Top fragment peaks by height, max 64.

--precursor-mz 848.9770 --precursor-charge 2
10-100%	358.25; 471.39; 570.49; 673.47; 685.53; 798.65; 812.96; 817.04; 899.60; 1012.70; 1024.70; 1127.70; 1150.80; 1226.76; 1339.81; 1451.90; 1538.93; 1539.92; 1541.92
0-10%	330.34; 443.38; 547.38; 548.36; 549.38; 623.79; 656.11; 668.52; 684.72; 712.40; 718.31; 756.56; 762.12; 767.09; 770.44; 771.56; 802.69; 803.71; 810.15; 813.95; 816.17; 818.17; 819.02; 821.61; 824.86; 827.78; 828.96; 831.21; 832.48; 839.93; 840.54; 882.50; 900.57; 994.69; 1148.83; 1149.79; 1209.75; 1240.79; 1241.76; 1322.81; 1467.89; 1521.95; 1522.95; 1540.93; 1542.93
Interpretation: (tmt)-QLVDIPEGQLEAR
ID confidence: 0.99
Calculated monoisotopic mass: 1695.9358 Da
Cleavages seen: 8 of 12
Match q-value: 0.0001
Protein: Sulfhydryl oxidase 1 (QSOX1, O00391)
Position in protein: 677-689
Taxon: Homo sapiens
Observed mass: 1695.939 Da
Fragment assignments: 673.47 y6, 899.60 y8, 1012.70 y9, 1127.70 y10, 1226.76 y11, 1339.81 y12, 471.39 b2, 570.49 b3, 685.53 b4, 798.65 b5, 1024.70 b7, 1451.90 b11, 1522.95 b12, 882.50 y8-NH3, 994.69 y9-H2O, 668.52 b4-NH3, 330.34 a1, 443.38 a2, 358.25 b1 or y3-NH3, 900.57 y8 M+1

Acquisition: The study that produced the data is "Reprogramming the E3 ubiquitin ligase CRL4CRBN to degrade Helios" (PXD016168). Sample from Homo sapiens. Experimental condition: run type: fraction series; strain: Jurkat; material: cells; health: T-cell acute lymphoblastic leukemia cell line; time: 4 hours; tmt channels: vehicle (DMSO) x3, ALV1 1 µM, ALV2 1 µM; fraction: 17. The digest was prepared with trypsin. Fragmentation: CID; instrument: Orbitrap Fusion Lumos. The fragment scans are low resolution (about ±0.5 m/z).